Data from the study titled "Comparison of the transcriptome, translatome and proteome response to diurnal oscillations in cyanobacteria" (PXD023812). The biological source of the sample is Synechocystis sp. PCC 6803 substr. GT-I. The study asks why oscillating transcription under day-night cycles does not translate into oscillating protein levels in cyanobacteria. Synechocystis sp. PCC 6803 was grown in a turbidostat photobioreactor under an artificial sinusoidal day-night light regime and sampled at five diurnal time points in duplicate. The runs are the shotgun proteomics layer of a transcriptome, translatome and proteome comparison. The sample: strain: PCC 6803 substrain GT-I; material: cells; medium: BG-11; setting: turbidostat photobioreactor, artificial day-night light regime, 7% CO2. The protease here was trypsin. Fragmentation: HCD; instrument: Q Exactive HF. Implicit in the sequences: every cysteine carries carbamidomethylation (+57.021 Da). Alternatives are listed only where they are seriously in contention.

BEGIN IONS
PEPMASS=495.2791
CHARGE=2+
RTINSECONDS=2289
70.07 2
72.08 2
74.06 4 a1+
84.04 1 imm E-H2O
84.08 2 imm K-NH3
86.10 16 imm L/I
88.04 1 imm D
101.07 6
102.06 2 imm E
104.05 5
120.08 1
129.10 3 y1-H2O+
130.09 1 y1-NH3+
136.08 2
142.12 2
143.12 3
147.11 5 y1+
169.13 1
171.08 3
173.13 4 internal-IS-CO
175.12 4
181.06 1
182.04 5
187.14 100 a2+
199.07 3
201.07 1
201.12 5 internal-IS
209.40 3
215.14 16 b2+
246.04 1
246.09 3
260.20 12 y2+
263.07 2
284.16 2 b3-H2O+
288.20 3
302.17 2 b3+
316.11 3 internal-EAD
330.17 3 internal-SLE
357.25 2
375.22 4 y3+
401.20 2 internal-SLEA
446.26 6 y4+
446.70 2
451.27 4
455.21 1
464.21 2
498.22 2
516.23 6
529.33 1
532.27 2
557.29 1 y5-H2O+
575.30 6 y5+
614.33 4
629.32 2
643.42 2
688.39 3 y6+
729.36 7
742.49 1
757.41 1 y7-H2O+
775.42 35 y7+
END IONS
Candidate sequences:
1. TISLEADLK (confidence 99%)
Chemical formula: C43H76N10O16; Calculated monoisotopic mass: 988.5441 Da; Mass error: -0.4 ppm; Backbone bonds with an ion: 7 of 8; Species: Synechocystis sp.; Precursor neutral mass: 988.544 Da; Residues the ladder does not order: T1-I2